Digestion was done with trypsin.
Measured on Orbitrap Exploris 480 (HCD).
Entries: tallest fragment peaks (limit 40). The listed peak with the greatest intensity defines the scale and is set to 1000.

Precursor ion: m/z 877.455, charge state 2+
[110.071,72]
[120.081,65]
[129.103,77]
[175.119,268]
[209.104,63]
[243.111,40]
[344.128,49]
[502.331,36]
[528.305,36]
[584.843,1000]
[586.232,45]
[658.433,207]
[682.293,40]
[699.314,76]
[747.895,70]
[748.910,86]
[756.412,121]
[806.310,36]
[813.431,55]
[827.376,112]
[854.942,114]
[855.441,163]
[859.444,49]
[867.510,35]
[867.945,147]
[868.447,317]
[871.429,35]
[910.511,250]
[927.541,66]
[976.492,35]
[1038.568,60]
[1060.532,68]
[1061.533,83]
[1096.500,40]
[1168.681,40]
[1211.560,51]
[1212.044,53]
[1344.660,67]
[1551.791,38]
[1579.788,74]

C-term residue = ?
R, that is, arginine.

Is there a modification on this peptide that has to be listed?
Modifications to report: none.

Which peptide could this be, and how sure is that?
AGNPMDLQPGDRLTLR, probability 99%

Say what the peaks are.
175.119 is y1 | 243.111 is b3 | 344.128 is int(PMD) | 502.331 is y4 | 528.305 is y9++ | 584.843 is y10++ | 586.232 is b6 | 658.433 is y5 | 682.293 is b7-NH3 | 699.314 is b7 | 747.895 is y13-NH3++ | 756.412 is y13++ | 813.431 is y14++ | 827.376 is b8 | 868.447 is parent-H2O++ | 910.511 is y8-NH3 | 927.541 is y8 | 1038.568 is y9-NH3 | 1168.681 is y10 | 1551.791 is a15 | 1579.788 is b15

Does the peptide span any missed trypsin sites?
1 (after R12).

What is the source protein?
Peptidase S11 D-alanyl-D-alanine carboxypeptidase 1 (Amuc_1480, B2UL29), residues 87 to 102.

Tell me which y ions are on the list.
y1, y4, y5, y8, y9, y10, y13 and y14.